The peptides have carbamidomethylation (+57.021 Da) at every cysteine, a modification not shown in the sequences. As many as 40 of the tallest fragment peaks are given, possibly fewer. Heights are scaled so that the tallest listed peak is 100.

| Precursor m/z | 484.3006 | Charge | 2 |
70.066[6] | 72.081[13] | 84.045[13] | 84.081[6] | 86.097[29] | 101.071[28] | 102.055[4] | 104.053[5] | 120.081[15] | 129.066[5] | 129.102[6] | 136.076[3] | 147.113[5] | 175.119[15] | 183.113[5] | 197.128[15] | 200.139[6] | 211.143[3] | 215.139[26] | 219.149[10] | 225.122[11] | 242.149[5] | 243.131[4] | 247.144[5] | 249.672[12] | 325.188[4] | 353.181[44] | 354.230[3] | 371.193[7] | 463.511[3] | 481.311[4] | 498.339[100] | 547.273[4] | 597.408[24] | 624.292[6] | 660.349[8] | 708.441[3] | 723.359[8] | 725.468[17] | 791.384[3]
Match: ELQVPLIR [99%]
Molecular formula: C44H78N12O12 | Monoisotopic mass: 966.5862 Da | Matched intensity: 79% | Backbone bonds with an ion: 4 of 7 | From protein: non-reducing end alpha-L-arabinofuranosidase (BATR1942_12120, A0ABN3ZCB6) | Species: Bacillus atrophaeus | Residues whose order the peaks leave open: E1-L2, P5-I7
Peak annotations: 70.07 (immonium P) | 72.08 (immonium V) | 84.05 (immonium E-H2O) | 86.10 (immonium L/I) | 101.07 (immonium Q) | 102.06 (a1+) | 175.12 (y1+) | 197.13 (int(VP)) | 211.14 (int(PL)) | 215.14 (a2+) | 225.12 (b2-H2O+) | 242.15 (int(LQ)) | 243.13 (b2+) | 249.67 (y4++) | 325.19 (int(QVP)) | 353.18 (b3-H2O+) | 371.19 (b3+) | 481.31 (y4-NH3+) | 498.34 (y4+) | 597.41 (y5+) | 708.44 (y6-NH3+) | 725.47 (y6+)

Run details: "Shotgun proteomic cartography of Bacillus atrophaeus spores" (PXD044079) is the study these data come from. Species: Bacillus atrophaeus ATCC 9372. Sample conditions: strain: ATCC 9372; material: spores; extract: SDS-PAGE single band, trypsin digest. Proteins were subjected to digestion with trypsin. Recorded on Q Exactive HF.